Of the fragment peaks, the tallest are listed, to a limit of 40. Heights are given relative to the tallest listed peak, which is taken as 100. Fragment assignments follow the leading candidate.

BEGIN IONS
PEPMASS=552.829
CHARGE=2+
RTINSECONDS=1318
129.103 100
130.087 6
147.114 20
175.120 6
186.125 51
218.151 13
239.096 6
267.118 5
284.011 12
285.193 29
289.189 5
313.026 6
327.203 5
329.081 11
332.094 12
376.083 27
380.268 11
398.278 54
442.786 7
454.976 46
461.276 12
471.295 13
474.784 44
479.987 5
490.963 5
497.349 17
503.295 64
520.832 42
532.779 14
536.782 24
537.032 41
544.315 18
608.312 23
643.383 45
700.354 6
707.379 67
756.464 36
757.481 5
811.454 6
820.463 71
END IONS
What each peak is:
147.114	y1 +K
218.151	y2 +A
289.189	y3 +A
461.276	y5 +TA
608.312	y6 +M(ox)
707.379	y7 +V
820.463	y8 +I
474.784	y9^2 +K
503.295	y10^2 +G
285.193	b3 +VGK
398.278	b4 +I
497.349	b5 +V
130.087	y1-NH3
643.383	y7-CH4SO
756.464	y8-CH4SO
442.786	y9-CH4SO^2
471.295	y10-CH4SO^2
380.268	b4-H2O
129.103	a2
520.832	p-CH4SO^2
544.315	p-NH3^2
186.125	int(GK)
Potential peptides:
1. VGKIVM(ox)TAAAK [0.99]
Mods: oxidation on M6
Chemical formula: C48H89N13O14S
Explained intensity: 76%
Bonds covered: 9 of 10
Protein match: Aldehyde dehydrogenase family 3 member B1 (ALDH3B1, P43353)
Protein positions: 192-202
Species: Homo sapiens
Observed mass: 1103.643 Da
Order not shown by the fragments: T7-A8

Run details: Sample origin: Homo sapiens. The peptides result from digestion with trypsin. Ion dissociation was performed by HCD.